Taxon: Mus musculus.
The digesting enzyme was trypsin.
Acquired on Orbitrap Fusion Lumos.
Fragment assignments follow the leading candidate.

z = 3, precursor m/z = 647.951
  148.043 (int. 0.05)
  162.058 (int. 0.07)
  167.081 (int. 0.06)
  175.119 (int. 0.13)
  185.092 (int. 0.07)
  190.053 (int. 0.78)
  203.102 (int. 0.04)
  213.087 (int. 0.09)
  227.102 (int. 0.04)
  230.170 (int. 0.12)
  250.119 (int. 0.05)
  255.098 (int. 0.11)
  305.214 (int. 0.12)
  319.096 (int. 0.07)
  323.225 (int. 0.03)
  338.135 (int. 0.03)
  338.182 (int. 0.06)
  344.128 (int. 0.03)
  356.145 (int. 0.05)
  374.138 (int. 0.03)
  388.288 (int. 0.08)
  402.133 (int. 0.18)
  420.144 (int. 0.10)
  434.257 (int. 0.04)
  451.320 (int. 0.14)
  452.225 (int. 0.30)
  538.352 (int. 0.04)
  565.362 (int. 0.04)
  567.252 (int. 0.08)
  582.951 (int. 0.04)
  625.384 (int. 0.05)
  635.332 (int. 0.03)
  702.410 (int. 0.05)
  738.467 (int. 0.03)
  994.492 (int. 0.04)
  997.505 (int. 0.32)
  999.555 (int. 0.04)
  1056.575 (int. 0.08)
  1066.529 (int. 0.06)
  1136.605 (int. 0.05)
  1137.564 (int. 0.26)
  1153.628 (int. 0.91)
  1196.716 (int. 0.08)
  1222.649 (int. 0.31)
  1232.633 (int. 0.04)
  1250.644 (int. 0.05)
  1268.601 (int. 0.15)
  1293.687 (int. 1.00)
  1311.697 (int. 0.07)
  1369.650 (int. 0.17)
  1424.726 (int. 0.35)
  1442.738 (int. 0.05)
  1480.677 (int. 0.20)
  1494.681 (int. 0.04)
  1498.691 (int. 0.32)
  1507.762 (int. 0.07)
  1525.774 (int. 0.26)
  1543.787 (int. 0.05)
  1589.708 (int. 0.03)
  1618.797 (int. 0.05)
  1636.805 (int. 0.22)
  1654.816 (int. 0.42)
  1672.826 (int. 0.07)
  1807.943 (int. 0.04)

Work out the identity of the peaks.
y1 +R 175.12, y2 +Y 338.18, y3 +N 452.23, y4 +D 567.25, y5 +K(tmtpro) 999.56, y6 +G 1056.58, y7 +P 1153.63, b1 +(ac)-M(ox) 190.05, b2 +E 319.10, b3 +T 420.14, y7-NH3 1136.61, y8-H3PO4 1222.65, y9-H3PO4 1293.69, y10-H3PO4 1424.73, y11-H3PO4 1525.77, y12-H3PO4 1654.82, b2-CH4SO 255.10, b3-CH4SO 356.15, b3-H2O 402.13, a1 162.06, PGK(tmtpro)D internal 702.41, cleaved tag 305.21

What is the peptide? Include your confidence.
* (ac)-M(ox)ETMAS(ph)PGK(tmtpro)DNYR (prob. 0.98)

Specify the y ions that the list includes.
y1, y2, y3, y4, y5, y6 and y7.